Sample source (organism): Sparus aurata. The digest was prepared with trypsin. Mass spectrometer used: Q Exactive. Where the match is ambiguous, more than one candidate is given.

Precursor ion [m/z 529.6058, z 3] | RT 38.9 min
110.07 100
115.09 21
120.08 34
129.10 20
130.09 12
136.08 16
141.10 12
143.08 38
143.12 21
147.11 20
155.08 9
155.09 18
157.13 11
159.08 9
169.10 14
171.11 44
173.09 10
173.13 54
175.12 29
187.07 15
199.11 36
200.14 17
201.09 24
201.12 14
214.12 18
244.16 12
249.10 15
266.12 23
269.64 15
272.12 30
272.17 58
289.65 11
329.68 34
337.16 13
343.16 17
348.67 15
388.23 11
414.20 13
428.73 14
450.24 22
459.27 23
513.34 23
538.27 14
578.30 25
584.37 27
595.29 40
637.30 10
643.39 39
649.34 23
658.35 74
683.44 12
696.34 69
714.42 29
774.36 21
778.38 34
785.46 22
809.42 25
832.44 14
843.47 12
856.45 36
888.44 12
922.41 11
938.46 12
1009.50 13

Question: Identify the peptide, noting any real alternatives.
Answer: HQALQAEITGHEPR, probability 99%

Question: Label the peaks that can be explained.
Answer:
110.07 → Imm-H
696.34 → y6
272.17 → y2
595.29 → y5
778.38 → b7
175.12 → y1
578.30 → b5
809.42 → y7
649.34 → b6
266.12 → b2
450.24 → b4
249.10 → b2-NH3
348.67 → y6^2+
269.64 → y4^2+
538.27 → y4
1009.50 → y9
337.16 → b3
938.46 → y8
289.65 → b5^2+

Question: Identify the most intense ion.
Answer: The peak at m/z 110.07 is the ion Imm-H, which here means the immonium ion of histidine.

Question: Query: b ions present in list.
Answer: b2, b3, b4, b5, b6 and b7.

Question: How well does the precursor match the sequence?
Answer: The theoretical m/z is 529.6060, which gives an error of -0.3 ppm.